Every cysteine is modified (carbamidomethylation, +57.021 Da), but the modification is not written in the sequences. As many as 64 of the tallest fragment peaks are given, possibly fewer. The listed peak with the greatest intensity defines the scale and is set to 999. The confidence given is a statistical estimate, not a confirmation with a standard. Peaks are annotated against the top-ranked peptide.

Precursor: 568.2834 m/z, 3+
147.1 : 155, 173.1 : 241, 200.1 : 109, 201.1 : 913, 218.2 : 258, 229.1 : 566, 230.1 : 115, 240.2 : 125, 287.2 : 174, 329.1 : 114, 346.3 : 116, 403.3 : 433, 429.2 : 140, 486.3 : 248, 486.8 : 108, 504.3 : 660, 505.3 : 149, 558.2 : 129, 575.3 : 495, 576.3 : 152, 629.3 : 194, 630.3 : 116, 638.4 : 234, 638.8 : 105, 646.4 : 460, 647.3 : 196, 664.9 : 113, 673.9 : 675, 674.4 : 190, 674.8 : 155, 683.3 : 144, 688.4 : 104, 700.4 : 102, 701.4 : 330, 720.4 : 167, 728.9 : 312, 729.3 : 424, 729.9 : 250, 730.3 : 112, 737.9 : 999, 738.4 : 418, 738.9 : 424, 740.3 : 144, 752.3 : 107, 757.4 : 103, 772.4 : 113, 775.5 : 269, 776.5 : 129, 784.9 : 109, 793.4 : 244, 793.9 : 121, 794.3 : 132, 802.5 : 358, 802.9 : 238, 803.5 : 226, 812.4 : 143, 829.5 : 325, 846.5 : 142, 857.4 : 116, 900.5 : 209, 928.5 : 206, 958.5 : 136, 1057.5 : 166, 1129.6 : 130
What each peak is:
  147.1 y1+
  218.2 y2+
  346.3 y3+
  403.3 y4+
  504.3 y5+
  575.3 y6+
  646.4 y7+
  775.5 y8+
  846.5 y9+
  638.4 y13++
  673.9 y14++
  737.9 y15++
  802.5 y16++
  229.1 b2+
  857.4 b8+
  429.2 b8++
  928.5 b9+
  1057.5 b10+
  486.3 y5-H2O+
  757.4 y8-H2O+
  201.1 a2+
  629.3 y7-NH3+ or y13-H2O++
  900.5 y10-NH3+ or a9+
  505.3 y5+ iso1
  576.3 y6+ iso1
  647.3 y7+ iso1
  776.5 y8+ iso1
Likeliest peptide: VEQASRDAAEAATGQAK (99%)
Mods: none | Molecular formula: C68H115N23O28 | Calculated monoisotopic mass: 1701.8282 Da | Stretches of unproven order: S5-A8

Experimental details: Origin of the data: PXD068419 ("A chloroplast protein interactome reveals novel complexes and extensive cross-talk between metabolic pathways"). The biological source of the sample is Chlamydomonas reinhardtii. Affinity purification-mass spectrometry of Venus-3xFLAG-tagged chloroplast proteins in Chlamydomonas reinhardtii was used to map chloroplast protein-protein interactions. Each tagged bait line was purified twice from independently grown cultures, and co-purifying proteins were identified by LC-MS/MS. The sample: material: cells; genotype: expressing Venus-3xFLAG-tagged chloroplast protein; treatment: anti-FLAG affinity purification; medium: TP medium, air bubbling, 150 umol photons m-2 s-1 light; extract: FLAG pull-down eluate, in-gel tryptic digest. The proteins had been digested by trypsin. Data were collected on Orbitrap Fusion Lumos. The fragment scans are low resolution (about ±0.5 m/z).